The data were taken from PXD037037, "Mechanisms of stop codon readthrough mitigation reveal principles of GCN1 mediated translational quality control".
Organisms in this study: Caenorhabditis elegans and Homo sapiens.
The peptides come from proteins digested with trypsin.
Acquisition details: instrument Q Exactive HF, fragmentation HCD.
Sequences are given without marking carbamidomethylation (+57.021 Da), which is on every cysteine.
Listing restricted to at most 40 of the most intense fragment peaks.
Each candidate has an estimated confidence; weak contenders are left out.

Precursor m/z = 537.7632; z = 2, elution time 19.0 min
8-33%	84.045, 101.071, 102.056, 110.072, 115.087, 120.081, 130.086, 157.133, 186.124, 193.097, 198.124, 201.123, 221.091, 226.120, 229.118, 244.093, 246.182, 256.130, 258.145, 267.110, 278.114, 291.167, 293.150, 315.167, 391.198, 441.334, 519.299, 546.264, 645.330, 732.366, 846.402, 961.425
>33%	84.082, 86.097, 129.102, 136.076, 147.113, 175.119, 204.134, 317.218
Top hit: IDNSVEQNR
Estimated confidence: high
Mods: none | Chemical formula: C42H71N15O18 | Bond coverage: 6 of 8 | Neutral mass: 1073.512 Da | Residues whose order the peaks leave open: E6-N8
Fragment ions:
84.045	E-H2O immonium
86.097	L/I immonium
101.071	Q immonium
102.056	E immonium
175.119	y1
201.123	a2
229.118	b2
315.167	a3
546.264	y4
645.330	y5
732.366	y6
846.402	y7
961.425	y8